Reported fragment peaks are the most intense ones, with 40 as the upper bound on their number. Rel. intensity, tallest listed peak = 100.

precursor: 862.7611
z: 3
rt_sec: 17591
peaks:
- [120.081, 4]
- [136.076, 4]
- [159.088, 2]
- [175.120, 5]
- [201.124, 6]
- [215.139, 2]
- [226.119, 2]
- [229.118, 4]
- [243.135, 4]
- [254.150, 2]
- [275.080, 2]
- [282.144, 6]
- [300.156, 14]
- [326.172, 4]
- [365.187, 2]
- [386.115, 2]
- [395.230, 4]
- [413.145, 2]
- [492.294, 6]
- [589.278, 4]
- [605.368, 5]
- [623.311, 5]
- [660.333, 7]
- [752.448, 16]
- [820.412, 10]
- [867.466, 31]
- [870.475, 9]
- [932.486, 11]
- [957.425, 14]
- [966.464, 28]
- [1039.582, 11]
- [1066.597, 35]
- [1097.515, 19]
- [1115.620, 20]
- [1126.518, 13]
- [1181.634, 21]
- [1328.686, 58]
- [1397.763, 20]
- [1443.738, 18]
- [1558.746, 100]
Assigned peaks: 175.120 y1, 492.294 y4, 605.368 y5, 752.448 y6, 867.466 y7, 1066.597 y9, 1181.634 y10, 1328.686 y11, 1443.738 y12, 1558.746 y13, 966.464 y17^2+, 229.118 b2, 300.156 b3, 820.412 y14-18^2+, 282.144 b3-18, 395.230 b4-18, 201.124 a2, 215.139 int LE-28, 243.135 int LE, 275.080 int GGC[Carbamidomethyl], 120.081 immonium F
Likeliest peptide: EVALLEGGC[Carbamidomethyl]VDDFDAKDFIAFVR, near certain, 99%
PTMs: carbamidomethylation on C9
Chemical formula: C116H176N28O37S
Theoretical neutral mass: 2585.2472 Da
Intensity explained: 71%
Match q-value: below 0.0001
Organism: Toxoplasma gondii

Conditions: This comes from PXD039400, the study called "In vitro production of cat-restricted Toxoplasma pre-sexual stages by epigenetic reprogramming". The study covers Homo sapiens and Toxoplasma gondii RH. Experimental condition: strain: RH AP2XII-1 mAID / AP2XI-2 mAID; material: infected human foreskin fibroblast cells; genotype: AP2XII-1 and AP2XI-2 conditional double knockdown (auxin-inducible degron); treatment: indole-3-acetic acid (AP2 depletion); time: 48 h; medium: DMEM with 10% fetal bovine serum. Protease: trypsin. Mass spectrometer: Q Exactive HF.